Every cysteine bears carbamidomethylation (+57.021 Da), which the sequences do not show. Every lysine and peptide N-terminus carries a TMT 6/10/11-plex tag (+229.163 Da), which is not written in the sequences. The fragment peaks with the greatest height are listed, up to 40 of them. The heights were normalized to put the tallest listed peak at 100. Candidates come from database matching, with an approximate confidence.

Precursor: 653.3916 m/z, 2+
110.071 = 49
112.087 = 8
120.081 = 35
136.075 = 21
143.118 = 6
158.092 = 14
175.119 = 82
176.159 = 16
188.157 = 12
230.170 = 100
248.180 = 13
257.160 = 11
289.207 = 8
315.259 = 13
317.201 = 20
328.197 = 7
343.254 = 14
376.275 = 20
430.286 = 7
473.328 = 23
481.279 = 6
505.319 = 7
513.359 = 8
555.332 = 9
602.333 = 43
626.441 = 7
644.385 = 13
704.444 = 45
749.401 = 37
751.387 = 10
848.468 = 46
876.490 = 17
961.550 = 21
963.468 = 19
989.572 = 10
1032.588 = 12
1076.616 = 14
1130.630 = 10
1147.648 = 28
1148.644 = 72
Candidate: SIGDFVLAVR
Conf.: 0.99
Other candidates: nothing close
Modifications: only the fixed ones
Chemical formula: C57[13C]4H101N14[15N]O16
Calculated monoisotopic mass: 1304.7655 Da
Precursor error: +2.4 ppm
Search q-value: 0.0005
From protein: Uncharacterized protein (NEMVEDRAFT_v1g84228, A7RKF4)
Location: 142-151
Protein's organism: Nematostella vectensis
Fragment annotation:
112.087,immonium R-NH3
120.081,immonium F
158.092,y1-NH3
175.119,y1
230.170,whole tag
257.160,y2-NH3
289.207,a1
317.201,b1
328.197,y3-NH3
430.286,b2
602.333,b4
644.385,parent-H2O 2+
704.444,y6
749.401,b5
848.468,b6
876.490,y8
961.550,b7
989.572,y9
1032.588,b8

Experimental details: Sample source (organism): Nematostella vectensis. Experimental condition: material: decellularized mesoglea (extracellular matrix). Protein cleavage by trypsin. Spectra were acquired on Q Exactive.